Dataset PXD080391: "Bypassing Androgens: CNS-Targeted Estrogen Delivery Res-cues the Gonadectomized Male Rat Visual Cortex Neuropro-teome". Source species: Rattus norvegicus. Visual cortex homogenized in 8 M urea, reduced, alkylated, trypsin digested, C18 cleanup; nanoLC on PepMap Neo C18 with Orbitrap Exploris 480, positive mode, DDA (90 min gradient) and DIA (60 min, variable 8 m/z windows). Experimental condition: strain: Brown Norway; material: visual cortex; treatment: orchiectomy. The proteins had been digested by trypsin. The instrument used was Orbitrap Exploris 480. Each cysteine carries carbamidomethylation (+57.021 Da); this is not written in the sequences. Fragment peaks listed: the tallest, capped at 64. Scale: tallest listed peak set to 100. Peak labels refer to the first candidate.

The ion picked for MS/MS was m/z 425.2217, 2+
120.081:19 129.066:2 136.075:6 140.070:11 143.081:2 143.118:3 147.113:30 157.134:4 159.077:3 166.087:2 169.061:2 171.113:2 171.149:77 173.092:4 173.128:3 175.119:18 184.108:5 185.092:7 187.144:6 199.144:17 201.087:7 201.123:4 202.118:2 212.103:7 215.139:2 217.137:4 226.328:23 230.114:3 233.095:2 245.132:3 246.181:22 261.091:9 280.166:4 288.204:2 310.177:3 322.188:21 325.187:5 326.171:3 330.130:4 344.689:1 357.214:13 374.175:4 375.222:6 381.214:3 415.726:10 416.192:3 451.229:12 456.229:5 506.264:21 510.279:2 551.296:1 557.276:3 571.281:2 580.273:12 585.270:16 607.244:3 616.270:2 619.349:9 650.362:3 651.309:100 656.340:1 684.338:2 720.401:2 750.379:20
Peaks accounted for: y1 147.113, y2 246.181, b2 261.091, b3 374.175, a2 233.095, y6 720.401
Shortlist:
1) EMLETVK: more likely than not, 70%
2) EMLTEVK: less likely, 5%
The peaks leave doubt about the order of one residue pair.
Precursor neutral mass: 848.429 Da